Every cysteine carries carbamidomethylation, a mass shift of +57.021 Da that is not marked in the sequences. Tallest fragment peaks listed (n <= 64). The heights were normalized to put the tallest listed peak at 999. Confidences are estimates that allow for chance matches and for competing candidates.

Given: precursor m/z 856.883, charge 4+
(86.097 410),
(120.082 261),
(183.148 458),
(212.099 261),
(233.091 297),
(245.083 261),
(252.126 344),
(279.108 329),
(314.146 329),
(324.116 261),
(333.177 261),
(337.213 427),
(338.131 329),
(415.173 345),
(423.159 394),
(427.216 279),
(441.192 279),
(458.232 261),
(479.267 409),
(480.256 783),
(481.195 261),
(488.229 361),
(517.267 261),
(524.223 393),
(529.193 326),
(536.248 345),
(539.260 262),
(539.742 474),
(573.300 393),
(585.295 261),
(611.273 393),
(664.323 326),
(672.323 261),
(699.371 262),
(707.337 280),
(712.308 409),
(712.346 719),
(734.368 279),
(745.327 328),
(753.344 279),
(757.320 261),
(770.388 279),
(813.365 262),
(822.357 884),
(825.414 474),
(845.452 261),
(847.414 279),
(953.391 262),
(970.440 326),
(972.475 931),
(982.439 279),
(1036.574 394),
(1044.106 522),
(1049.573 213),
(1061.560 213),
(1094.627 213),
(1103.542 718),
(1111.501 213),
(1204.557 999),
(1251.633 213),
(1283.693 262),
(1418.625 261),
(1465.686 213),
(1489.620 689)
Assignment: NPTDEYLDAMMNEAPGPINFTMFLTMFGEK, probability 90%
Modifications: none; Formula: C152H226N34O48S4; Share of listed intensity explained: 24%; Bond coverage: 8 of 29; Organism: Homo sapiens; Residues the ladder does not order: N1-P2, T3-I18, N19-F20, T25-F27, G28-K30
Fragment ions:
- 86.10: immonium L/I
- 120.08: immonium F
- 212.10: b(2)
- 333.18: y(3)
- 573.30: internal PINFT
- 712.35: y(6)
- 825.41: y(7)
- 972.48: y(8)
- 1103.54: y(9)
- 1204.56: y(10)
- 1465.69: y(12)

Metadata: In terms of species, the sample is from Homo sapiens. Deep one-shot shotgun proteome profiling of an adult human dermal fibroblast cell line using a two-meter monolithic silica C18 capillary column without prefractionation. Triplicate measurements were merged to build a customised protein database for a project on iPS cells. Digestion of the proteins employed trypsin. The instrument used was TripleTOF 5600.